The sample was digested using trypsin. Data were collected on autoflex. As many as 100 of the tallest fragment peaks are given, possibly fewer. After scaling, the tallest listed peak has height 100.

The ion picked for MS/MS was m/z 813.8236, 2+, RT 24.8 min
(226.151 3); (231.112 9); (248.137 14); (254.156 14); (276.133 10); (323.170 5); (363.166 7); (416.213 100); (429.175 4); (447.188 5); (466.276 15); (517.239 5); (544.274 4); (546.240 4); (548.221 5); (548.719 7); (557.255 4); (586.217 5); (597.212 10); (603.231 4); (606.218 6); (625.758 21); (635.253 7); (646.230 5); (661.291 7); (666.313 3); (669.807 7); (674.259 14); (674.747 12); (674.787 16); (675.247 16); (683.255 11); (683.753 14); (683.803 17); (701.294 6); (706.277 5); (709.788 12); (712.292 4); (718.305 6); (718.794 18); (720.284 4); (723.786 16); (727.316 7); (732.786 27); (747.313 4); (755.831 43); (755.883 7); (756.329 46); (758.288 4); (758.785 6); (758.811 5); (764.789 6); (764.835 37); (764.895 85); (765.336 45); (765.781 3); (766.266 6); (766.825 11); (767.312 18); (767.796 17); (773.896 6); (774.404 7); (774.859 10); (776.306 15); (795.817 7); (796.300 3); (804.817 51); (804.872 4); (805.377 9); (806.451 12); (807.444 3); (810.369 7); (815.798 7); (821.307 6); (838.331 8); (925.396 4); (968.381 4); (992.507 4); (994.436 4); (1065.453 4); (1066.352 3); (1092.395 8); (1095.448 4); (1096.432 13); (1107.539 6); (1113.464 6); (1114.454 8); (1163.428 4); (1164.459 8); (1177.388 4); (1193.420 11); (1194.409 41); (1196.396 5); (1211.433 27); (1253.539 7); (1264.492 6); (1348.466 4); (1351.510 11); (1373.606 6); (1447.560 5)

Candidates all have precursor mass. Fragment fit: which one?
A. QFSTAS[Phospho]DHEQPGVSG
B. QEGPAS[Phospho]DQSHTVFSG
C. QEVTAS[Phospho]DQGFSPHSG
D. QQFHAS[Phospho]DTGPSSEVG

Choose A, QFSTAS[Phospho]DHEQPGVSG.

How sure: almost certain
Identified fragments: y5 416.213, y6 544.274, y8 810.369, y9 925.396, y10 1092.395, y11 1163.428, y12 1264.492, y13 1351.510, b2 276.133, b3 363.166, b10 1211.433, b10^2 606.218, b12^2 683.255, b13^2 732.786, b14^2 776.306, y11-H3PO4 1065.453, y13-H3PO4 1253.539, b4-NH3 447.188, b5-H2O 517.239, b9-NH3 1066.352, b10-H3PO4 1113.464, b10-H2O 1193.420, b10-NH3 1194.409, b10-H2O^2 597.212, b11-NH3^2 646.230, b12-NH3 1348.466, b12-H2O^2 674.259, b12-NH3^2 674.747, b13-NH3 1447.560, b13-H3PO4^2 683.803, b13-H2O^2 723.786, b14-H3PO4^2 727.316, b14-NH3^2 767.796, a2 248.137, prec-H3PO4^2 764.835, prec-H2O^2 804.817, b12-NH3^2 13C 675.247, b12^2 13C 683.753, prec-H3PO4^2 13C 765.336